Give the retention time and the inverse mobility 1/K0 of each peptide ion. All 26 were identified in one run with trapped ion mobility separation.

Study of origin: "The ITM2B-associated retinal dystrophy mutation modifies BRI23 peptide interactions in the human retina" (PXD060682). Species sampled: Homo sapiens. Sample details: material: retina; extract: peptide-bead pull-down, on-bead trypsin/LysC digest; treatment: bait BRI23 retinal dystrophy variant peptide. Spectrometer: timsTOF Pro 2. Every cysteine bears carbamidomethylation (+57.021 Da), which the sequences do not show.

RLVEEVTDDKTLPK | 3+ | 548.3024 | 15.3 min | 0.870
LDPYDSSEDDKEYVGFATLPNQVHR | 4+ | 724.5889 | 30.9 min | 0.994
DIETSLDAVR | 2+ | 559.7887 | 24.8 min | 0.886
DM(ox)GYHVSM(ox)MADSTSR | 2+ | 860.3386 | 21.2 min | 1.082
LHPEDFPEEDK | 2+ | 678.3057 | 14.4 min | 0.973
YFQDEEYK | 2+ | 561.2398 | 13.3 min | 0.911
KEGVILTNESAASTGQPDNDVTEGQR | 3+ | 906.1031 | 16.6 min | 0.994
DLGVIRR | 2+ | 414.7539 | 12.7 min | 0.774
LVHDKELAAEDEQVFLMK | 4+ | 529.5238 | 28.2 min | 0.833
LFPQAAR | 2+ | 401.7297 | 14.1 min | 0.757
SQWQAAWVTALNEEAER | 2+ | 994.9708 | 39.5 min | 1.165
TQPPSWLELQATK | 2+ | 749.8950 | 32.5 min | 1.021
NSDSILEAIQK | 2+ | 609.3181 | 29.3 min | 0.904
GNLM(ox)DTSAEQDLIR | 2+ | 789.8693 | 29.1 min | 1.083
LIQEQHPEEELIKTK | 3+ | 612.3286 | 16.6 min | 0.901
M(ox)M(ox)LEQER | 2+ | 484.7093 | 12.6 min | 0.820
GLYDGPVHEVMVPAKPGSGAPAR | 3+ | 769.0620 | 24.1 min | 1.002
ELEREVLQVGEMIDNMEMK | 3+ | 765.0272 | 42.1 min | 1.006
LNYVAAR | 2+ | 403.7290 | 11.7 min | 0.768
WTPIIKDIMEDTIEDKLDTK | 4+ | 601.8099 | 41.8 min | 0.909
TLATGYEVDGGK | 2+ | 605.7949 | 14.4 min | 0.910
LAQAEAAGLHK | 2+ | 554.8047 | 8.9 min | 0.916
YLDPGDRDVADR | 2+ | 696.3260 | 11.8 min | 0.977
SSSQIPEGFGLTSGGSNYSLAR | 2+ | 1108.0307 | 32.3 min | 1.218
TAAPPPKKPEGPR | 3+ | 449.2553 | 5.6 min | 0.767
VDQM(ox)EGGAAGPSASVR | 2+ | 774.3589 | 12.0 min | 1.019